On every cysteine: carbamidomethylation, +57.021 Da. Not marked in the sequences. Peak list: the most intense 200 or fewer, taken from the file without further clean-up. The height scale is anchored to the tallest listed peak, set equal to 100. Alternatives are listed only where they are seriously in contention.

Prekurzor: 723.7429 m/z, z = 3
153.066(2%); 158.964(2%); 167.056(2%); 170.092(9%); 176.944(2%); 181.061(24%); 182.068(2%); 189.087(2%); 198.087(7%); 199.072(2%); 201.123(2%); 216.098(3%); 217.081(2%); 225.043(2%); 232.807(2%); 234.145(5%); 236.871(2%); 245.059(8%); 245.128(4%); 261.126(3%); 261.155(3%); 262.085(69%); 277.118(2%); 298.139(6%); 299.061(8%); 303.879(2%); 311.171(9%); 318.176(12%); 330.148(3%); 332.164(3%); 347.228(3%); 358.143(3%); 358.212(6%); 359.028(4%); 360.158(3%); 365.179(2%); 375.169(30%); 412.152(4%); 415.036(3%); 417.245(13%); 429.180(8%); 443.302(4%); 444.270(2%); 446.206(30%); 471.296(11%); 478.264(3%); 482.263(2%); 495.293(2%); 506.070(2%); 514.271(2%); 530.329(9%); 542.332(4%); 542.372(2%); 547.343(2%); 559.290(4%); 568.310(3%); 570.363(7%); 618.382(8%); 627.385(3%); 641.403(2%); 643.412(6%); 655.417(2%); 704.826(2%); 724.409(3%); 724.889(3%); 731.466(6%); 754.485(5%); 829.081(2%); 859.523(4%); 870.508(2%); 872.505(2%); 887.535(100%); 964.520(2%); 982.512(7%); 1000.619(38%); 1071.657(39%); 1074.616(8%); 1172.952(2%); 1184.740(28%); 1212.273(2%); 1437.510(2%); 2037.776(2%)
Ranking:
#1 DTVVAKPGDVISQQLASLLSK [0.90]
Molecular formula: C95H165N25O32
Theoretical neutral mass: 2168.2052 Da
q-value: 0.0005
From protein: Large ribosomal subunit protein uL10 (rpl10p, A0A060HH77)
Precursor neutral mass: 2168.207 Da
Stretches of unproven order: D1-T2, V3-V10, S12-Q13, S17-L18, S20-K21
Identified fragments:
  189.087 a2
  199.072 b2-H2O
  217.081 b2
  234.145 y2
  298.139 b3-H2O
  347.228 y3
  547.343 y5
  618.382 y6
  731.466 y7
  859.523 y8
  982.512 b10
  1074.616 y10

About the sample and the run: Material from Nitrososphaera viennensis EN76 was analysed. Sample details: strain: EN76; material: membrane fraction; medium: freshwater medium with ammonium chloride and pyruvate; setting: continuous bioreactor culture; extract: n-dodecyl-beta-D-maltoside solubilised membrane proteins, gel bands. Protease used: trypsin. Instrument of acquisition: Q Exactive HF. Fragment peaks have been charge-reduced to 1+ wherever their charge could be determined.